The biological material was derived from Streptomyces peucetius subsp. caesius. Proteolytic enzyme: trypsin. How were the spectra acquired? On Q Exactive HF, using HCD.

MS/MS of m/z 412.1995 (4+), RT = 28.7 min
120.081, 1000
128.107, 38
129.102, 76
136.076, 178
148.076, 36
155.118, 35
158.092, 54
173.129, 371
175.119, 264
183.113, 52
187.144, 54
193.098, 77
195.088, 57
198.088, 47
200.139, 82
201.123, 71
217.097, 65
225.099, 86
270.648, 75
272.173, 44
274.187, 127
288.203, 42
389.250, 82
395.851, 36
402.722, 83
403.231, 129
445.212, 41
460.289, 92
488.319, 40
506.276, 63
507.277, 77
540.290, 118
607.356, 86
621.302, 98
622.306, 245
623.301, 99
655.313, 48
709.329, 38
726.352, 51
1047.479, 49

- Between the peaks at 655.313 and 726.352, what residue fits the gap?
  A residue mass of 71.037, that of alanine (A), matches the observed gap of 71.039.

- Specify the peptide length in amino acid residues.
  A total of 14 residues.

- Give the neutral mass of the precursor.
  It is 1644.769 Da, since (m/z − 1.00728) × 4 gives that value.

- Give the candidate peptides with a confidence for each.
  FNLSHGTYADHEVR
How sure: 99%

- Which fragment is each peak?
  120.08: imm F, 136.08: imm Y, 158.09: y1-NH3, 173.13: int. LS-CO, 175.12: y1, 183.11: int. LS-H2O, 195.09: int. HG, 201.12: int. LS, 225.10: int. SH, 270.65: y4^2, 274.19: y2, 403.23: y3, 445.21: y7^2, 540.29: y4, 655.31: y5, 709.33: y6-NH3, 726.35: y6, 1047.48: y9

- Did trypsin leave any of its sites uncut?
  The peptide contains none.

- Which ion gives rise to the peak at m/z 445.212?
  m/z 445.212 is assigned as y7^2, that is, the last 7 residues (YADHEVR), charge 2+.